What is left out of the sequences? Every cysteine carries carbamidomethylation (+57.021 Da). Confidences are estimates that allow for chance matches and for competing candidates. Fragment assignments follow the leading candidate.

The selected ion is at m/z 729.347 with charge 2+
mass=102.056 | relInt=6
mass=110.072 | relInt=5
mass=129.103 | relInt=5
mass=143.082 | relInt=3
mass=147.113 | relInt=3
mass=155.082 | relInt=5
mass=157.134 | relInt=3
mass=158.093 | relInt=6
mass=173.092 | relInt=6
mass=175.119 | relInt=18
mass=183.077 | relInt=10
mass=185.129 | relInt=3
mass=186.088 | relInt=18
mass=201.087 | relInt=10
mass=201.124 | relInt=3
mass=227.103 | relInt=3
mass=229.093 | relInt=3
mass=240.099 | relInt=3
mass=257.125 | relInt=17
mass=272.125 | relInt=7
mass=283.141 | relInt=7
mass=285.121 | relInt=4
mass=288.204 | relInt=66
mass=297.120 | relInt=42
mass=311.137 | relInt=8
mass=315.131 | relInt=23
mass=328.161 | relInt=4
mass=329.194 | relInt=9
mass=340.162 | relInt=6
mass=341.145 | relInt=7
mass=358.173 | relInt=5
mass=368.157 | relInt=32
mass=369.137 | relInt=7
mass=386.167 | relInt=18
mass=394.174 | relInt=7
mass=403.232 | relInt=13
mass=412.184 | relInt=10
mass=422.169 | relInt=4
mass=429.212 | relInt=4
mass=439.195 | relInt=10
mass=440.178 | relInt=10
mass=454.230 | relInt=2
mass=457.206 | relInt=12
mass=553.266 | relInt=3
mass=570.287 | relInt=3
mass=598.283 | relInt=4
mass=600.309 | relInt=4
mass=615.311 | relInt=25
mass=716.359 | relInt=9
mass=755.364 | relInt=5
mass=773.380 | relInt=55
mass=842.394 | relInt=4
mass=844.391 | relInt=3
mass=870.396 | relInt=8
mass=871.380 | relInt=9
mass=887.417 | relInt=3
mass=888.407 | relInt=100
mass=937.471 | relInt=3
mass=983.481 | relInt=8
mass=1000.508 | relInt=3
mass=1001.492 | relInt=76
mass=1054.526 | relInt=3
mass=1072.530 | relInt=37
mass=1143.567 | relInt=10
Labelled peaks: a1 at 102.06; int. AA at 143.08; int. AL-CO at 157.13; y1-NH3 at 158.09; a2 at 173.09; y1 at 175.12; b2-H2O at 183.08; int. AL at 185.13; int. AN at 186.09; b2 at 201.09; int. ANA at 257.13; y2 at 288.20; b3-H2O at 297.12; b3 at 315.13; int. ANAA at 328.16; a4 at 358.17; b4-H2O at 368.16; b4-NH3 at 369.14; b4 at 386.17; y3 at 403.23; a5 at 429.21; b5-H2O at 439.20; b5-NH3 at 440.18; b5 at 457.21; b6-NH3 at 553.27; b6 at 570.29; y5-NH3 at 598.28; y5 at 615.31; y6 at 716.36; y7-H2O at 755.36; y7 at 773.38; y8-H2O at 870.40; y8-NH3 at 871.38; y8 at 888.41; y9-H2O at 983.48; y9 at 1001.49; y10-H2O at 1054.53; y10 at 1072.53; y11 at 1143.57
Sequences that fit:
1. EANAALN[Deamidated]GTPDDLR | 99%
Modifications: deamidation on N7 | Calculated monoisotopic mass: 1456.6794 Da | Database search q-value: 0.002 | Organism: Streptomyces rimosus

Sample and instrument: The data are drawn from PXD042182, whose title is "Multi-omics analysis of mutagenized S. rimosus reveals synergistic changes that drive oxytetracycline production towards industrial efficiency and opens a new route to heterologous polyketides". Material from Streptomyces rimosus subsp. rimosus was analysed. Experimental condition: material: cells. Protein digestion was performed with trypsin. Run on Q Exactive HF. The peak lists were processed by MaxQuant, which moves fragments of known charge to their 1+ m/z.